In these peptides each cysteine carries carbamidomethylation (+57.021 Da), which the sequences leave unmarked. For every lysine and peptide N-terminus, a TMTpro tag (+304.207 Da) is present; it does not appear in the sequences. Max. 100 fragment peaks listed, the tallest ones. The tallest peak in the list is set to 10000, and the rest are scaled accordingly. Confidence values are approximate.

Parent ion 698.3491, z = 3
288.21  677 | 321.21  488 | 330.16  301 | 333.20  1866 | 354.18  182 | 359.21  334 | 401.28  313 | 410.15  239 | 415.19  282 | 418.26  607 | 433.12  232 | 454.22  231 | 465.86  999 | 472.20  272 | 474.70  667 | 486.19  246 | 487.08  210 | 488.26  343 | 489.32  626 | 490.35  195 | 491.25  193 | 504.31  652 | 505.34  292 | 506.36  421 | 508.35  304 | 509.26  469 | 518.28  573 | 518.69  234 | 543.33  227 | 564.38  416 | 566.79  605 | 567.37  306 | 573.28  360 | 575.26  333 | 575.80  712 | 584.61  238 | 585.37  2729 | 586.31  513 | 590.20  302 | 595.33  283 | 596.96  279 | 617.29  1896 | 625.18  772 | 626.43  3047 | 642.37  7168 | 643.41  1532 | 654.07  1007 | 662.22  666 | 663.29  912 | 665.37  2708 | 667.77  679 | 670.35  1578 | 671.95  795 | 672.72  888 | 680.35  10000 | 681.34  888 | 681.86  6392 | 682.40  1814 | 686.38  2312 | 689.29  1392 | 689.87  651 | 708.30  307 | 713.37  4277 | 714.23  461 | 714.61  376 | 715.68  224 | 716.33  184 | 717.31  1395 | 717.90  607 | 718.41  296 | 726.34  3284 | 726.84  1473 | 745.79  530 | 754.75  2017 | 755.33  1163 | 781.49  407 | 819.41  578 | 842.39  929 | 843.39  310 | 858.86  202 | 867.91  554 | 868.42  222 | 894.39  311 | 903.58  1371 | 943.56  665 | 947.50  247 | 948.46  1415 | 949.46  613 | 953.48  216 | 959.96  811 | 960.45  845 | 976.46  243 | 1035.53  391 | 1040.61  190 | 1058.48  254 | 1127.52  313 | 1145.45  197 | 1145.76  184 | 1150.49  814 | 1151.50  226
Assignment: LAGDGTESDTEAGPEALR, 0.99
PTMs: only the fixed ones
Molecular formula: C80[13C]7H142N22[15N]2O35
Monoisotopic mass: 2092.0245 Da
Intensity explained: 47%
Bond coverage: 14 of 17
Source protein: Polysaccharide chain length determinant N-terminal domain-containing protein (KY5_0164c, A0A291Q0S6)
Species: Streptomyces formicae
Precursor neutral mass: 2092.025 Da
Residues whose order the peaks leave open: G3-T6
Peaks accounted for:
288.21: y(2)
359.21: y(3)
418.26: b(1)
488.26: y(4)
489.32: b(2)
490.35: b(2) 13C
573.28: y(11)++
585.37: y(5)
586.31: y(5) 13C
617.29: b(10)-H2O++
626.43: b(10)++
642.37: y(6)
681.86: b(11)-H2O++
713.37: y(7)
714.23: y(7) 13C
717.31: y(14)++ or b(12)-H2O++
726.34: b(12)++
754.75: b(13)++
819.41: b(6)
842.39: y(8)
843.39: y(8) 13C
903.58: b(16)++
943.56: y(9)
948.46: b(7)
949.46: b(7) 13C
960.45: b(17)++
1035.53: b(8)
1058.48: y(10)
1145.45: y(11)
1150.49: b(9)
1151.50: b(9) 13C

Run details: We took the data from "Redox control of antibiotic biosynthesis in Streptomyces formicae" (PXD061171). The sample was sourced from Streptomyces formicae. Sample details: material: whole-cell biomass; medium: SFM agar; time: 5 days growth. The protein sample was treated with trypsin for digestion. Instrument and fragmentation method: Orbitrap Eclipse, CID. Fragments were measured at unit resolution, so match them within 0.5 m/z.